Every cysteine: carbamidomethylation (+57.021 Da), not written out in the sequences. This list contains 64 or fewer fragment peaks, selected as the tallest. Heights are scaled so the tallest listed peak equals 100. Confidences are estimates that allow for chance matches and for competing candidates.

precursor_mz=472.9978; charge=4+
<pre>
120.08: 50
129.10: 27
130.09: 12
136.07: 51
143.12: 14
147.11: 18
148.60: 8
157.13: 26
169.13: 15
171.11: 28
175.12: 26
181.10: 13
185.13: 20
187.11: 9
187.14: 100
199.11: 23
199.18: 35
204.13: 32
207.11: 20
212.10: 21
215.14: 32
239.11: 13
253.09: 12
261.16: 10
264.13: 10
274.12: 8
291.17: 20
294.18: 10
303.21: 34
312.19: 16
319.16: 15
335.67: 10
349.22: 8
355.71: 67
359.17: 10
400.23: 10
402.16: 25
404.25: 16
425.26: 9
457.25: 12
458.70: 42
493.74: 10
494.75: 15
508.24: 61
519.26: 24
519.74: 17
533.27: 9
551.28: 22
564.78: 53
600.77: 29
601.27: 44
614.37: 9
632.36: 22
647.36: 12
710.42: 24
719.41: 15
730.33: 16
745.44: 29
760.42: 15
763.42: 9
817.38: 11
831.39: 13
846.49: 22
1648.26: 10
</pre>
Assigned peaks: 508.24 -> b(8) 2+, 564.78 -> b(9) 2+, 120.08 -> immonium F, 458.70 -> b(7) 2+, 204.13 -> y(2), 129.10 -> y(1)-H2O, 402.16 -> b(6) 2+, 551.28 -> y(5), 291.17 -> y(3), 147.11 -> y(1), 404.25 -> y(4), 253.09 -> b(2), 130.09 -> y(1)-NH3, 187.11 -> y(2)-NH3, 533.27 -> y(5)-H2O
Call: DHHFEHLVLPLM(ox)LSGK
How sure: 99%
Molecular formula: C86H133N23O23S; Monoisotopic mass: 1887.9665 Da; Error: -2.3 ppm; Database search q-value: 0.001; From protein: Exonuclease mut-7 (mut-7, P34607); Order not fixed by the main ion series: D1-H2, H3-H6, P10-L11

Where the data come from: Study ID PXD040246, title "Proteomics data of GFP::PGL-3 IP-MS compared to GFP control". The sample was obtained from Caenorhabditis elegans. The sample: material: embryos; treatment: heat stress (26 °C); extract: GFP-Trap immunoprecipitation. The protease here was trypsin. The spectra come from Orbitrap Exploris 480, and fragmentation was by HCD.